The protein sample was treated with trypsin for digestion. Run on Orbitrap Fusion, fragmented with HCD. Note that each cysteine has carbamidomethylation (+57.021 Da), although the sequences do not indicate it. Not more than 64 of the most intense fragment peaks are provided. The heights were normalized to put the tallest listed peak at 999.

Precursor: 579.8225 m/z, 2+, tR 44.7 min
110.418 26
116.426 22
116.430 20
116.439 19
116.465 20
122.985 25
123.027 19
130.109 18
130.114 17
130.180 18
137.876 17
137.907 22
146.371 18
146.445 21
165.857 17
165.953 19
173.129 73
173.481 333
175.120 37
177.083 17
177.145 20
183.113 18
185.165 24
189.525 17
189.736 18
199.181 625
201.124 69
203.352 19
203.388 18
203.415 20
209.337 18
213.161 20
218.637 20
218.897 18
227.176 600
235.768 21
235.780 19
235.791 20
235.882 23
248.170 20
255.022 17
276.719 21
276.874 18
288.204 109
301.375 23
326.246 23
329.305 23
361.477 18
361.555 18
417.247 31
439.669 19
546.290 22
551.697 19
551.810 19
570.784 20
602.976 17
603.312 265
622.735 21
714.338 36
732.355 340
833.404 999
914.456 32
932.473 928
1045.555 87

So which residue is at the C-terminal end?
Arginine, i.e. R.

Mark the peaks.
833.404: y7+; 932.473: y8+; 199.181: a2+; 227.176: b2+; 732.355: y6+; 603.312: y5+; 288.204: y2+; 1045.555: y9+; 173.129: internal VT-CO; 201.124: internal VT; 175.120: y1+; 714.338: y6-H2O+; 914.456: y8-H2O+; 417.247: y3+; 185.165: internal LV-CO; 326.246: b3+; 546.290: y4+; 213.161: internal LV; 183.113: internal VT-H2O

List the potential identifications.
LLVTEGEEIR (prob. 99%)

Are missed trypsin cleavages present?
Count: 0.

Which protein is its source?
DNA-directed RNA polymerase subunit beta' (rpoC, Q727C6), residues 998 to 1007.

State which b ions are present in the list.
b2 and b3.